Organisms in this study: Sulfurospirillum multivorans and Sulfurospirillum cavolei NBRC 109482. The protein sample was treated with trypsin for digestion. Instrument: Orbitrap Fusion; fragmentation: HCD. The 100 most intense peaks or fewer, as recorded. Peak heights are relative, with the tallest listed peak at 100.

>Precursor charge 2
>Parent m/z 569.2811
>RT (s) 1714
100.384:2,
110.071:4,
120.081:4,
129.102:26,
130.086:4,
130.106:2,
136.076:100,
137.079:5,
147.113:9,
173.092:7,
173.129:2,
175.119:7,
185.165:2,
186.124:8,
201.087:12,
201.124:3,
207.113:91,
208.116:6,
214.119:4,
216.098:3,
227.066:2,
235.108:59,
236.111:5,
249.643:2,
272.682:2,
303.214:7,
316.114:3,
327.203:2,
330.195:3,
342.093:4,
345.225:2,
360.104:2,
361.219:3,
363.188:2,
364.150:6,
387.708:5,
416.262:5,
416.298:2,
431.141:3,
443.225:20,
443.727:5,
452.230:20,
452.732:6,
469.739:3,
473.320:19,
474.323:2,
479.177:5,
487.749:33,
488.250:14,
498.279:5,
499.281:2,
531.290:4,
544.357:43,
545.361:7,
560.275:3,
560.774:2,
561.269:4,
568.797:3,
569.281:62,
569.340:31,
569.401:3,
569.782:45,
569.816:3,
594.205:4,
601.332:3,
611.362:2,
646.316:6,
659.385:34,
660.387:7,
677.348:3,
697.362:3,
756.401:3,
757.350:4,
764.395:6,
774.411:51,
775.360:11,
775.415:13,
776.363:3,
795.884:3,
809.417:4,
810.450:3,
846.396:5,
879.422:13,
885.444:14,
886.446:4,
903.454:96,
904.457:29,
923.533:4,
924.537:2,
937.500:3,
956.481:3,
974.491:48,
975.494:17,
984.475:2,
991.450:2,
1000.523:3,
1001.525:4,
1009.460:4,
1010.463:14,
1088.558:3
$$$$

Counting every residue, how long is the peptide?
Number of residues: 10.

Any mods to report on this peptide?
Nope.

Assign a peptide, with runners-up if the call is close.
YAEDDAGIRK - firm, 99%

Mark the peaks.
129.102,y1-H2O
130.086,y1-NH3
130.106,y1-H2O isotope
136.076,immonium Y
137.079,immonium Y isotope
147.113,y1
173.092,internal-AE-CO
201.087,internal-AE
207.113,a2
208.116,a2 isotope
235.108,b2
236.111,b2 isotope
272.682,y5 2+
303.214,y2
316.114,internal-AED
330.195,y6 2+
342.093,internal-EDD-H2O
360.104,internal-EDD
364.150,b3
387.708,y7 2+
416.298,y3
431.141,internal-AEDD
443.225,y8-H2O 2+
443.727,y8-H2O 2+ isotope
452.230,y8 2+
452.732,y8 2+ isotope
473.320,y4
474.323,y4 isotope
479.177,b4
487.749,y9 2+
488.250,y9 2+ isotope
544.357,y5
545.361,y5 isotope
560.275,precursor-H2O 2+
560.774,precursor-H2O 2+ isotope
569.281,precursor 2+
569.782,precursor 2+ isotope
594.205,b5
659.385,y6
660.387,y6 isotope
756.401,y7-H2O
774.411,y7
775.415,y7 isotope
885.444,y8-H2O
886.446,y8-H2O isotope
903.454,y8
904.457,y8 isotope
956.481,y9-H2O
974.491,y9
975.494,y9 isotope
991.450,b9

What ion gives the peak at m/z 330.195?
m/z 330.195 = y6 2+; the last 6 residues (DAGIRK), charge 2+.

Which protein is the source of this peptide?
Two-component response regulator (SMUL_1539, A0AA86AM61, Sulfurospirillum multivorans), residues 9 to 18.

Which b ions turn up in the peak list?
b2, b3, b4, b5 and b9.